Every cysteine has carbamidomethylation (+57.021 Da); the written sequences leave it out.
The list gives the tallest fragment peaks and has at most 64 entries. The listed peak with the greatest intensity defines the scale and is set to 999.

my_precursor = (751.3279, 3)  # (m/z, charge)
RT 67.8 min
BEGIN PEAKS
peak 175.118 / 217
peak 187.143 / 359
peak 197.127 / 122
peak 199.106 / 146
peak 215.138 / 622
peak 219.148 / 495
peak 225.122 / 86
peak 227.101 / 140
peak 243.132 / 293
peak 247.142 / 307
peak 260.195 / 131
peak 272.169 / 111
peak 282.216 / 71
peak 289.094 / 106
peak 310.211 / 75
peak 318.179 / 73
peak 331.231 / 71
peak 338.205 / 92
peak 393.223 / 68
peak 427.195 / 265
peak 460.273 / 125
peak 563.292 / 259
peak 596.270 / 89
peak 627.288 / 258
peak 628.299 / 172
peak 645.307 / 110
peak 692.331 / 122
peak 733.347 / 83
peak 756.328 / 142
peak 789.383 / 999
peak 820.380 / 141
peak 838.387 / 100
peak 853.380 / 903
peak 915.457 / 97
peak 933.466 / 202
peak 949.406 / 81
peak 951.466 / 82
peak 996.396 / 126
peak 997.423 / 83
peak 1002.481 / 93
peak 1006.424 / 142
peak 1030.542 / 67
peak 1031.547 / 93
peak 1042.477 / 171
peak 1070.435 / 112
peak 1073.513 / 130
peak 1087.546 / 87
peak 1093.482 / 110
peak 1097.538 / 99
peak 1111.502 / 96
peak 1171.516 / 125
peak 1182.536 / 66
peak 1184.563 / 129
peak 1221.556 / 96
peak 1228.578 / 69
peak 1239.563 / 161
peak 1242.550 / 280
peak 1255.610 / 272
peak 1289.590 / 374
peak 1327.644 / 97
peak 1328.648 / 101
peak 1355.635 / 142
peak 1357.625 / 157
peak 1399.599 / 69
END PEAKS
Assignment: ELIEQ(deam)HSLCAGCPESM(ox)AFR
Estimated confidence: 0.95
Monoisotopic mass: 2250.9708 Da; Mass error: -4.0 ppm; Matched intensity: 51%; Backbone bonds with an ion: 11 of 18; Residues the ladder does not order: E1-L2, I3-S7, S15-M16, A17-F18
Fragment annotation: 175.12 = y1, 215.14 = a2, 225.12 = b2-18, 243.13 = b2, 289.09 = internal CAG, 338.21 = b3-18, 393.22 = y3, 427.20 = y7^2, 563.29 = y5-64, 627.29 = y5, 692.33 = y6-64, 733.35 = b6-18, 756.33 = y6, 789.38 = y7-64, 820.38 = b7-18, 838.39 = b7, 853.38 = y7, 933.47 = b8-18, 949.41 = y8-64, 951.47 = b8, 1070.44 = y9, 1093.48 = b9-18, 1111.50 = b9, 1182.54 = b10, 1221.56 = b11-18, 1239.56 = b11, 1399.60 = b12

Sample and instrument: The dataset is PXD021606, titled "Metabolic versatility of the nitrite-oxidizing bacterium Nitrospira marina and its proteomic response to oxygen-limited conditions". The sample analysed here came from Nitrospira marina Nb-295. Nitrospira marina Nb-295 genome was analysed and its physiology tested; the proteome was compared between cultures grown at atmospheric O2 (~200 µM) and O2-limiting conditions (~5.6 µM). Cells were harvested in exponential growth from replicate cultures of each treatment and analysed by shotgun proteomics with spectral counting. Experimental condition: strain: Nb-295; material: cells. Enzyme used for proteolysis: trypsin. Instrument = Q Exactive.